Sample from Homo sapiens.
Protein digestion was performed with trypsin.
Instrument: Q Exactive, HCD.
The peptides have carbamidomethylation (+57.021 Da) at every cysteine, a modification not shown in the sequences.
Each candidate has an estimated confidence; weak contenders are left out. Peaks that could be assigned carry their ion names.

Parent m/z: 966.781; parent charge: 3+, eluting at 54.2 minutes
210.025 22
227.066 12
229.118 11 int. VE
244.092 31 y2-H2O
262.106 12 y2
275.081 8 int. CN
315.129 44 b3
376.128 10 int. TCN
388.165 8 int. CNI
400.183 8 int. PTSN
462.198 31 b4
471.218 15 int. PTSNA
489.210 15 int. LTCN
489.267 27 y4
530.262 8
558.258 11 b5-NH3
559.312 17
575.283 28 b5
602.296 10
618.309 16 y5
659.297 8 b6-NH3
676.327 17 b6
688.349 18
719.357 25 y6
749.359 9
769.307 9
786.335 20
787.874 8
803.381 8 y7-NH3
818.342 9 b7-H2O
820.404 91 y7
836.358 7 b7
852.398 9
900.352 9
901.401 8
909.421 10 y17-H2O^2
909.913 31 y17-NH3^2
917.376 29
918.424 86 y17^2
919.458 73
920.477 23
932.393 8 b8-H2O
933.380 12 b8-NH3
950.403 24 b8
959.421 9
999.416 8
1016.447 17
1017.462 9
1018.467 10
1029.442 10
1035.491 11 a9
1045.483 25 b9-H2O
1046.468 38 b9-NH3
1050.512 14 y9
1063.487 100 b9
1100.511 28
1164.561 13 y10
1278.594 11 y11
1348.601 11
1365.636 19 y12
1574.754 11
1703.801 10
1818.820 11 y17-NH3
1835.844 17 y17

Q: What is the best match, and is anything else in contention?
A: NAEFLTCNIPTSNASNNMVTTEKVEN
Confidence: very strong, 99%

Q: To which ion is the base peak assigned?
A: Assignment for m/z 1063.487: b9, i.e. the first 9 residues (NAEFLTCNI), charge 1+.